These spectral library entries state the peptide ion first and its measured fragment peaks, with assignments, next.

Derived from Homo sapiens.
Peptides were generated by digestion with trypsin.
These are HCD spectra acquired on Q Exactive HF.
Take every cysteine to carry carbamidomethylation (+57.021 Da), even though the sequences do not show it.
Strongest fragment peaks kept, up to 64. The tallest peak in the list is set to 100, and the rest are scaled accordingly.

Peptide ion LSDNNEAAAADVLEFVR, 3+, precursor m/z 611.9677
120.081 64 imm F
129.102 29
129.692 16
136.075 30
140.750 14
142.345 17
143.082 16
156.077 20
173.128 20 a2
175.119 61 y1
183.148 20
185.128 18
185.259 17
187.107 28
198.615 14
199.169 30
199.180 15
201.123 49 b2
205.769 14
216.342 14
229.118 41
243.135 18
258.106 19 internal AAD
268.165 16
273.101 18
283.061 33
294.100 20
295.084 19
311.080 21
311.115 46
325.094 37
325.132 25
327.089 71
327.111 47
329.090 16
339.111 97
341.089 65
351.110 30
353.125 27
355.067 33
357.063 30
357.122 33
367.080 17
369.121 26
397.118 25
397.152 36
421.256 40 y3
497.204 16
550.298 81 y4
594.190 16
595.187 20
610.366 46
646.007 20
663.379 100 y5
762.448 36 y6
810.480 26
815.347 21 b8
877.475 46 y7
948.517 30 y8
1019.552 23 y9
1051.099 16
1533.321 17
1677.129 16
1688.145 17
ID confidence: 99%

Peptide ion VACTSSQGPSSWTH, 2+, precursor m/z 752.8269
120.080 32
129.102 18
133.043 91 imm C(cam)
134.852 12
136.075 35
143.118 20 a2
147.112 19
156.076 53 y1
165.783 14
167.184 13
171.076 16
171.112 44 b2
211.555 15
214.977 14
232.074 16 internal AC
234.090 18 internal CT-28
242.112 19 internal GPS
242.149 25
257.123 29 y2
262.085 28 internal CT
300.153 20
331.142 32 b3
341.182 15
443.201 19 y3
530.233 16 y4
530.808 27
664.799 37
682.811 23
714.315 33 y6
771.339 100 y7
877.404 30
882.372 27 y8-17
942.392 14
986.428 38 y9
1073.463 38 y10
1174.502 37 y11
1334.526 17 y12
ID confidence: 99%